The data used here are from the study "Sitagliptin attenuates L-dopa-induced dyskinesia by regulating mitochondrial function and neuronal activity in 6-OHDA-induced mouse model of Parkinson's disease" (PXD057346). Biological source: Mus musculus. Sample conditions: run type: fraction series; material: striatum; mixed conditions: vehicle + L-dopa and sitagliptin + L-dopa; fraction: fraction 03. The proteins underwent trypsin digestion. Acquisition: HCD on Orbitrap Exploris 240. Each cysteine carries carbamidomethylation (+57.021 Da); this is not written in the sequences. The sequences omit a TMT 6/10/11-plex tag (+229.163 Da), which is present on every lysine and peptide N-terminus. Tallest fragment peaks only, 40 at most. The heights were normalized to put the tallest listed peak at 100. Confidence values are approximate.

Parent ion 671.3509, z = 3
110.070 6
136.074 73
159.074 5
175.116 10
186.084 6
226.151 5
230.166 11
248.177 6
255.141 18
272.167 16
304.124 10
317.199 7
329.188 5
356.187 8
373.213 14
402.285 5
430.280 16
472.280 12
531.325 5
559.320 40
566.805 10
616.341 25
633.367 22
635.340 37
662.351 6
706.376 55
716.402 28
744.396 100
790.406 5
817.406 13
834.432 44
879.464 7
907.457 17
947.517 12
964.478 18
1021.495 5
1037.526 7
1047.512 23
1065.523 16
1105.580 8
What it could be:
#1 SIEGQYGTLQAYVTPR (0.99)
Modifications: only the fixed ones | Calculated monoisotopic mass: 2011.0577 Da | Error: -13.3 ppm | Share of listed intensity explained: 89% | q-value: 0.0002 | Source protein: BBSome complex member BBS7 (Bbs7, Q8K2G4)
Ions assigned:
mz,ion
744.396,b5
136.074,immonium Y
706.376,y6
834.432,y7
559.320,b3
635.340,y5
716.402,a5
616.341,b4
1047.512,b8-H2O
255.141,y2-NH3
964.478,b7
907.457,b6
272.167,y2
430.280,b2
1065.523,b8
373.213,y3
817.406,y7-NH3
947.517,y8
472.280,y4
230.166,cleaved tag
175.116,y1
1105.580,y10
356.187,y3-NH3
879.464,a6
317.199,b1
1037.526,a8
186.084,internal GQ
159.074,internal GT
531.325,a3
402.285,a2